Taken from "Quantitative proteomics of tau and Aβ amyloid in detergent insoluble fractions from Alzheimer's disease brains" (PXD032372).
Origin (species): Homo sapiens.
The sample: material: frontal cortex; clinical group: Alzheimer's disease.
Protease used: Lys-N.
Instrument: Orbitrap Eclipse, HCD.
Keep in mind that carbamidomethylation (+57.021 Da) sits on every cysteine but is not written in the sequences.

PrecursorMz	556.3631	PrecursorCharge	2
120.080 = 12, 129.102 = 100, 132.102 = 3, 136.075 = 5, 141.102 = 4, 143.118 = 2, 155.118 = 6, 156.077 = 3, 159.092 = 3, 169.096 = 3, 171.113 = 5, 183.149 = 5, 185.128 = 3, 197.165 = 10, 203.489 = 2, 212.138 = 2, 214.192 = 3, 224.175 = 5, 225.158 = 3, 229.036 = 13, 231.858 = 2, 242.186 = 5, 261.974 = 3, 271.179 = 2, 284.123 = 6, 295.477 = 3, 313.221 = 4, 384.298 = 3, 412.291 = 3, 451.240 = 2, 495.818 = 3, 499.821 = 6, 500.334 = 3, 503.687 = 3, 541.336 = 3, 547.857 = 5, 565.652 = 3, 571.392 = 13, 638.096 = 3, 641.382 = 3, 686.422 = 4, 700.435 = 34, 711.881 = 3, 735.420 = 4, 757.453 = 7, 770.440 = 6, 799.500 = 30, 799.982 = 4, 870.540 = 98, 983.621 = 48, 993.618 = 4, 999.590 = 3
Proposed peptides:
- KLAVEAVLRL - almost certain, 99%
Chemical formula: C51H94N14O13
Mass error: -0.7 ppm
Matched intensity: 52%
Bonds covered: 6 of 9
Protein: T-complex protein 1 subunit beta (CCT2, P78371)
Residues: 181-190
Annotated peaks:
- y1, 132.102
- y5, 571.392
- y6, 700.435
- y7, 799.500
- y8, 870.540
- y9, 983.621
- b2, 242.186
- b3, 313.221
- b4, 412.291
- b5, 541.336
- y2-NH3, 271.179
- b2-H2O, 224.175
- b2-NH3, 225.158
- a2, 214.192
- a4, 384.298
- AV-CO internal, 143.118
- AV internal, 171.113
- LA internal, 185.128